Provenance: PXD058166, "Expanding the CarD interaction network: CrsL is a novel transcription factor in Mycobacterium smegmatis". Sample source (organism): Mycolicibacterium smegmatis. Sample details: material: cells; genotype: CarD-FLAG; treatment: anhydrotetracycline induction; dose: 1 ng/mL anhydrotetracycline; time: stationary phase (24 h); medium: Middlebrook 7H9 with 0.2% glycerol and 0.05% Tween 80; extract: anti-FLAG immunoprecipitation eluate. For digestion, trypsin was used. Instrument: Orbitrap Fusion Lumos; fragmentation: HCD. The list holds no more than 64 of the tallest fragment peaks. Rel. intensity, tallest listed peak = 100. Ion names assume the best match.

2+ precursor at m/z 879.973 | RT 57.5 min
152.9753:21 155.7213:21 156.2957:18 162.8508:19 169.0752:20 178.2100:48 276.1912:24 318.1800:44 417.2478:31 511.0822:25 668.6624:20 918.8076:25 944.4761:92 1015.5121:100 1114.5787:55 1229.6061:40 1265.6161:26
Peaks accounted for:
| m/z | ion |
|---|---|
| 318.18 | b3 |
| 417.25 | b4 |
| 944.48 | y9 |
| 1015.51 | y10 |
| 1114.58 | y11 |
| 1229.61 | y12 |
Matches:
1) VAFVLDVAGDNEALVAR (prob. 0.90)
Molecular formula: C78H127N21O25
Explained intensity: 58%
Bonds covered: 6 of 16
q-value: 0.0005
Neutral mass: 1757.931 Da
Residues the ladder does not order: V1-F3, G9-R17